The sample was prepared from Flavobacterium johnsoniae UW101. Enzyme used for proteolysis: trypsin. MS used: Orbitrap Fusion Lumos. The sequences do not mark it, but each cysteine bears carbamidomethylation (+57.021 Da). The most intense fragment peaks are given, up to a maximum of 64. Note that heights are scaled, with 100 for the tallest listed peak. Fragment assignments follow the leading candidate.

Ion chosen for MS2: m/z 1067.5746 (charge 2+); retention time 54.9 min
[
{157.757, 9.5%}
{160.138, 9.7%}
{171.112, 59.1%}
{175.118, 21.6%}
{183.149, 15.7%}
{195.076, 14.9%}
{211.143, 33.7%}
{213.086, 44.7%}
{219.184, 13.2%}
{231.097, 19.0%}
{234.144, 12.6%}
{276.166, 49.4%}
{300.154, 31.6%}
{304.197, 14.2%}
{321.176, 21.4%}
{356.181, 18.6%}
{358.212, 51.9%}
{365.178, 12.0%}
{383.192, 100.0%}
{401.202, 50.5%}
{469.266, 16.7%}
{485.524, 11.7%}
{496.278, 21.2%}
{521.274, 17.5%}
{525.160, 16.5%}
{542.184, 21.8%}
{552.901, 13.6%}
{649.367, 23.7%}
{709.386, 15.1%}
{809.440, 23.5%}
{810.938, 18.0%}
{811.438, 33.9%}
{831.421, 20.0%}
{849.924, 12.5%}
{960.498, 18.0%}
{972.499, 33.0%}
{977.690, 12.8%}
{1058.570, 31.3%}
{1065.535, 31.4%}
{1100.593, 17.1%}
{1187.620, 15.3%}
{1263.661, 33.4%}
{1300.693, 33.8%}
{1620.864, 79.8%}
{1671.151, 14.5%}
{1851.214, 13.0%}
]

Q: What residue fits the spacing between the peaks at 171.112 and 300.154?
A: Gap: 129.042 | Match: glutamate (E) | Residue mass: 129.043

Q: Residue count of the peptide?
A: 18 residues long.

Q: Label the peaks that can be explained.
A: y2 at 234.144 | y3 at 321.176 | y7 at 809.440 | y8 at 972.499 | y9 at 1100.593 | y10 at 1263.661 | y13 at 1620.864 | y13²⁺ at 810.938 | b2 at 171.112 | b3 at 300.154 | b4 at 401.202 | b4-H2O at 383.192 | b5-H2O at 496.278 | prec-H2O²⁺ at 1058.570 | internal IP-CO at 183.149 | internal IP at 211.143 | internal ET-H2O at 213.086 | internal ET at 231.097 | internal PLF at 358.212 | internal PLFY at 521.274 | internal PLFYK at 649.367 | y13²⁺ iso1 at 811.438

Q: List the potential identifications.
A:
- GIETIPLFYKYFVELSSK [0.99]

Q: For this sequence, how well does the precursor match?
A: The expected m/z is 1067.5772, making the error -2.4 ppm.